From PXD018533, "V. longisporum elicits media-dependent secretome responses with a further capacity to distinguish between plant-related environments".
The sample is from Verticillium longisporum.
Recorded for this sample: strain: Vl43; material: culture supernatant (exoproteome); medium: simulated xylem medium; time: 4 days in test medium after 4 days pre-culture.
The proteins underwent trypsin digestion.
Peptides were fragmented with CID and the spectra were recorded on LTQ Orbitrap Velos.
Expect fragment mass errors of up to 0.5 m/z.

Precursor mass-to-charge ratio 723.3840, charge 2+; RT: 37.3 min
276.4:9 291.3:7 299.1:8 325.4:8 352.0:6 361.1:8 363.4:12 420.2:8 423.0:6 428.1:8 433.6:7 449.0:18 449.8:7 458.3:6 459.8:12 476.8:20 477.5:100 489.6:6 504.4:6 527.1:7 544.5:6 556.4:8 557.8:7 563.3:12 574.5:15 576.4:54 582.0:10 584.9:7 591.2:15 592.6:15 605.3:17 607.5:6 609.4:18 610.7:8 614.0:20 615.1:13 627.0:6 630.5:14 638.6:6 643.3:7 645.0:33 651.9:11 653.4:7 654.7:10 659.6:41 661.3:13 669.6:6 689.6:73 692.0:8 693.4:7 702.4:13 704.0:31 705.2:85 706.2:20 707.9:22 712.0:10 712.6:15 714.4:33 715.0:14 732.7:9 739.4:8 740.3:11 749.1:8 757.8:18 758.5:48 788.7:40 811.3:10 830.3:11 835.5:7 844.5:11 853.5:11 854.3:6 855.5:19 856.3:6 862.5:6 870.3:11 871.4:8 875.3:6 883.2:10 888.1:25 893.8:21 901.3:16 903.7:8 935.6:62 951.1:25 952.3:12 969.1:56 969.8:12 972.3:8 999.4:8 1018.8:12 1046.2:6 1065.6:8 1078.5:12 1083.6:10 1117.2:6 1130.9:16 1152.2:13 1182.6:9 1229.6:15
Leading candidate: SEVNDIVLVGGSTR - 99%
Chemical formula: C60H104N18O23
Intensity explained: 27%
Backbone bonds with an ion: 9 of 13
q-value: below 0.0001
Stretches of unproven order: S1-E2, N4-I6, T13-R14
Peaks accounted for:
276.4	y2
363.4	y3
420.2	y4
477.5	y5
576.4	y6
630.5	a6
689.6	y7
714.4	parent-H2O++
739.4	b7-H2O
788.7	y8
853.5	b8-NH3
854.3	b8-NH3 iso1
969.8	b9
1065.6	b11-H2O
1083.6	b11
1130.9	y11
1229.6	y12